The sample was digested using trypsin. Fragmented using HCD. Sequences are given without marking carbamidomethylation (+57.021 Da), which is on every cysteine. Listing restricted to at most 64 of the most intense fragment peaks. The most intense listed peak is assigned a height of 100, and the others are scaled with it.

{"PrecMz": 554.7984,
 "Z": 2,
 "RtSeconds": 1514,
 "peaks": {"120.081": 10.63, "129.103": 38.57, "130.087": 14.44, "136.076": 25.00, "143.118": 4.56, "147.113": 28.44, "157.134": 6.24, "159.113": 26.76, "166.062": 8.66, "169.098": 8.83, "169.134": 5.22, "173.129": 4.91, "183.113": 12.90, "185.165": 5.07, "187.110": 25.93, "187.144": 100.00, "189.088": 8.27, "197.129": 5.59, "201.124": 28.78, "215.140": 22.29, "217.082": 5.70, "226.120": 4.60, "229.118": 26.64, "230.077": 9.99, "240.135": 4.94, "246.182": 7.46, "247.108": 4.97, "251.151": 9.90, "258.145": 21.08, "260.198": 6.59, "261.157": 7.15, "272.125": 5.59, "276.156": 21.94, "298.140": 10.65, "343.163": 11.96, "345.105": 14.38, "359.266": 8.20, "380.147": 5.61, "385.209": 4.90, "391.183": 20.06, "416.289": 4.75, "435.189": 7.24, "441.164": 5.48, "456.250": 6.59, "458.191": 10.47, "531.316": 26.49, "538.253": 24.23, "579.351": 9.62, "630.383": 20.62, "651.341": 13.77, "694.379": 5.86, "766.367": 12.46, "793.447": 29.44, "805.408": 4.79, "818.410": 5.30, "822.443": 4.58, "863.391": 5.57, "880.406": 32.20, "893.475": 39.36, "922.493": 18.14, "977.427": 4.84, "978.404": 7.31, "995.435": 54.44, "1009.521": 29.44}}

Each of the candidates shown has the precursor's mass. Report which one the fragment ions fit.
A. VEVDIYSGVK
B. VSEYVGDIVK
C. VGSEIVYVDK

B, sequence VSEYVGDIVK. Match counts for b and y ions: 4 for A, 9 for B and 2 for C.

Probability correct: 99%
Explained peaks: y(1)-H2O = 129.103; y(1)-NH3 = 130.087; immonium Y = 136.076; y(1) = 147.113; a(2) = 159.113; b(2)-H2O = 169.098; b(2) = 187.110; y(2) = 246.182; int(VGD) = 272.125; b(3)-H2O = 298.140; y(3) = 359.266; int(SEY) = 380.147; int(VGDI) = 385.209; int(YVGD) = 435.189; y(5) = 531.316; y(6) = 630.383; y(7) = 793.447; y(8) = 922.493; y(9) = 1009.521
Likely also present: IDNDLFDEK [z=2] - b(2) = 229.118; y(2) = 276.156; b(3) = 343.163; y(3) = 391.183; b(4) = 458.191; y(4) = 538.253; y(5) = 651.341; y(6) = 766.367; y(7) = 880.406; y(8) = 995.435